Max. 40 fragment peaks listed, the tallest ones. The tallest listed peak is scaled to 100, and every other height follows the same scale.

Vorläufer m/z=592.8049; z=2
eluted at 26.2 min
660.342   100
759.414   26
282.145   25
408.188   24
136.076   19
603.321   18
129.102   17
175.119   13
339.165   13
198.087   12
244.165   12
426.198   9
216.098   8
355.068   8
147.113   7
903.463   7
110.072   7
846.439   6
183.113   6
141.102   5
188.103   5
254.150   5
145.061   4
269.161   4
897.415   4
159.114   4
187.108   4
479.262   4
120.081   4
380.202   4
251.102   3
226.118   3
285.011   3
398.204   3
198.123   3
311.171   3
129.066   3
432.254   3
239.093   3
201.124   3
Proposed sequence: [-17.0265]-QVAGSVGGNTGVR
Confidence in the match: 99%
Alternative assignments: none
Modifications: cyclisation to pyroglutamate on the N-terminus | Elemental formula: C48H81N17O18 | Calculated mass: 1183.5945 Da | Cleavages seen: 7 of 12 | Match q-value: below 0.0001 | Protein match: Transmembrane protein 132A (TMEM132A, Q24JP5) | Measured neutral mass: 1183.595 Da
Identified fragments:
| m/z | ion |
|---|---|
| 129.066 | int AG |
| 145.061 | int GS |
| 159.114 | int SV-CO |
| 175.119 | y1 |
| 183.113 | a2 |
| 187.108 | int SV |
| 188.103 | int NT-CO |
| 198.087 | int NT-H2O |
| 216.098 | int NT |
| 254.150 | a3 |
| 282.145 | b3 |
| 311.171 | a4 |
| 339.165 | b4 |
| 380.202 | y8++ |
| 398.204 | a5 |
| 408.188 | b5-H2O |
| 426.198 | b5 |
| 432.254 | y4 |
| 603.321 | y6 |
| 660.342 | y7 |
| 759.414 | y8 |
| 846.439 | y9 |
| 903.463 | y10 |

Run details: Material from Homo sapiens was analysed. Experimental condition: strain: ARPE-19; material: late endosomes; genotype: wild type. The digestion used trypsin. Acquisition instrument: Q Exactive HF.